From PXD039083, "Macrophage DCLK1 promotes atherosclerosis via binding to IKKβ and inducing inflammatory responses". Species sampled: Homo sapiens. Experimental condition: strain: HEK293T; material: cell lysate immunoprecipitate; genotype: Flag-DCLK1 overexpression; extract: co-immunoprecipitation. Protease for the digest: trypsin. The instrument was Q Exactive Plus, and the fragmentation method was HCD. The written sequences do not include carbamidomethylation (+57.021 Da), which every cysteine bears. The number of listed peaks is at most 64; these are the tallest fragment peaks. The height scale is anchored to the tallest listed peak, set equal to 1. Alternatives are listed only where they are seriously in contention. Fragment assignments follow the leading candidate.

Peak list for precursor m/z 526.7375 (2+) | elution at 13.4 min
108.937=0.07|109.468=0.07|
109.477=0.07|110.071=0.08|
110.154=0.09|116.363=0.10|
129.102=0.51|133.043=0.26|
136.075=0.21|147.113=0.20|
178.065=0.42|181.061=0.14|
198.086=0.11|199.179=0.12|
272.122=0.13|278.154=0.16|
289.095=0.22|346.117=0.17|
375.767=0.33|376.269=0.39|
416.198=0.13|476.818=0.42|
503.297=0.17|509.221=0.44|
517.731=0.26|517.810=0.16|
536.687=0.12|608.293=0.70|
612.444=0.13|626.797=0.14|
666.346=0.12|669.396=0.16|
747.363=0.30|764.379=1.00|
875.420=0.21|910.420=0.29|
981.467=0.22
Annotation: 129.102 y1-H2O, 133.043 a1, 147.113 y1, 278.154 y2, 289.095 b2, 346.117 b3, 416.198 int(GVVC), 509.221 y4, 517.731 p-H2O^2, 608.293 y5, 747.363 y7-NH3, 764.379 y7, 875.420 y8-NH3
Rank 1: CQGVVCAMK (99%)
Mods: only the fixed ones
Theoretical neutral mass: 1051.4613 Da
Precursor mass error: -0.8 ppm
Explained intensity: 52%
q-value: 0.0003
Protein: Cold shock domain-containing protein E1 (CSDE1, O75534)
Protein positions: 186-194